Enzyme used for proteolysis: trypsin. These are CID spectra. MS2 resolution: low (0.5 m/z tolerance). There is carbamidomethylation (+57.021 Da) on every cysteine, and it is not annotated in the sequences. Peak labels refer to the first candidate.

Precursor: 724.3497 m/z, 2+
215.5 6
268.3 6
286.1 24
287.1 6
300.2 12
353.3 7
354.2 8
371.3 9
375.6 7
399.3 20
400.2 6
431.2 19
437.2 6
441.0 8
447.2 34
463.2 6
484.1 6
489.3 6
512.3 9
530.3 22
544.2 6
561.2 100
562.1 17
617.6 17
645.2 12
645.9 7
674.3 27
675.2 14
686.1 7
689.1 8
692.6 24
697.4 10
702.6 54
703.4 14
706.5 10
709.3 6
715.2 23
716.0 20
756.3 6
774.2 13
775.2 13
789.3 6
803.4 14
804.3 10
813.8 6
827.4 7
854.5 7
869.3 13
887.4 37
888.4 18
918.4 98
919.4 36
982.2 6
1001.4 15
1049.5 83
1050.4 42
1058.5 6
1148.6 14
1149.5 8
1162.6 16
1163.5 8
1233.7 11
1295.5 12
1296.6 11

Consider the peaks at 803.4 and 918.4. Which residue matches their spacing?
With a residue mass of 115.0, aspartate (D) matches the gap of 115.0.

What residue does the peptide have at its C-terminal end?
Lysine (K)

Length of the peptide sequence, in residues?
12 residues long.

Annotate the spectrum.
ion	m/z
y_2	300.2
y_3	447.2
y_4	561.2
y_5	674.3
y_6	803.4
y_7	918.4
y_8	1049.5
y_9	1162.6
y_10	1233.7
y_10++	617.6
b_3	286.1
b_4	399.3
b_5	530.3
b_6	645.2
b_7	774.2
b_8	887.4
b_9	1001.4
b_10	1148.6
b_11	1295.5
y_4-NH3	544.2
b_5-H2O	512.3
b_7-H2O	756.3
b_8-H2O	869.3
a_4	371.3
precursor-H2O++	715.2
b_4 iso1	400.2
y_4 iso1	562.1
y_5 iso1	675.2
b_8 iso1	888.4
y_7 iso1	919.4
y_8 iso1	1050.4
b_10 iso1	1149.5
y_9 iso1	1163.5
b_11 iso1	1296.6

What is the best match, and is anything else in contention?
1. VDALMDEINFM(+15.99)K(+6.02) 0.99

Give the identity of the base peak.
m/z 561.2 is identified as y_4, representing the last 4 residues (NFMK), charge 1+.

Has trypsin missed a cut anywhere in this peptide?
No missed sites.

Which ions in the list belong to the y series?
y2, y3, y4, y5, y6, y7, y8, y9 and y10.